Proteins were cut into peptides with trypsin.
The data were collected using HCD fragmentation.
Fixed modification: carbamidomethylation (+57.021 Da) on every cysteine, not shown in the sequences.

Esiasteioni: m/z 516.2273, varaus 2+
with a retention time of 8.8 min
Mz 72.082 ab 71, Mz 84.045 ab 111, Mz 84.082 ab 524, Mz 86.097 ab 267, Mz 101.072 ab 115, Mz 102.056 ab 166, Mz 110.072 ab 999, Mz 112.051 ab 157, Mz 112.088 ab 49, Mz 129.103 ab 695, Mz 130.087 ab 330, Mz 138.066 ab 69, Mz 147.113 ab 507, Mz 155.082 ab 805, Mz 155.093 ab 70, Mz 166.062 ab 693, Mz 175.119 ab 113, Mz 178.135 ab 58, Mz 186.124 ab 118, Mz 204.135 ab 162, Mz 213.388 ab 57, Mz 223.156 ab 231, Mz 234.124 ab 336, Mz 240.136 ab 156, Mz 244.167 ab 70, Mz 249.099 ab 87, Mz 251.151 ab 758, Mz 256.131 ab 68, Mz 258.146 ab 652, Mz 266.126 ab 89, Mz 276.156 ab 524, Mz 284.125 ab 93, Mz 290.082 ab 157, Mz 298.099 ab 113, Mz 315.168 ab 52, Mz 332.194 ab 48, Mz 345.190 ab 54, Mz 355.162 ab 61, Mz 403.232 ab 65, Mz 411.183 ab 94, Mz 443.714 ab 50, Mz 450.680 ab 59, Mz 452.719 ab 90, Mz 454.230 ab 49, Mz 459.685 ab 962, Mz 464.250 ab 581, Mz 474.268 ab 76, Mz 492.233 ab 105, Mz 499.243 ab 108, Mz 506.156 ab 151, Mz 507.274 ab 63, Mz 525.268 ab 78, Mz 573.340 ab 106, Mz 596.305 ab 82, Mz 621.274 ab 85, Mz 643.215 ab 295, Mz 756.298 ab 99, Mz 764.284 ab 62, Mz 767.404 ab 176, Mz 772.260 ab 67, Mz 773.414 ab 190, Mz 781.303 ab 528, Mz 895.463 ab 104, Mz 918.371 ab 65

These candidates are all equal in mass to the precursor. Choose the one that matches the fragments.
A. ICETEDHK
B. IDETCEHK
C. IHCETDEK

Result: C, IHCETDEK. Per candidate, the matched b and y ions number 3 for A, 3 for B and 10 for C.

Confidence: 0.99
Interpreted peaks: immonium E-H2O at 84.045; immonium K-NH3 at 84.082; immonium L/I at 86.097; immonium E at 102.056; immonium H at 110.072; y1-H2O at 129.103; y1-NH3 at 130.087; y1 at 147.113; a2 at 223.156; b2 at 251.151; y2-H2O at 258.146; y2 at 276.156; CE internal at 290.082; HC internal at 298.099; b3 at 411.183; y7-H2O(2+) at 450.680; y7(2+) at 459.685; y4 at 492.233; CETD internal at 506.156; y5 at 621.274; b6 at 756.298; y6-NH3 at 764.284; y6 at 781.303; y7 at 918.371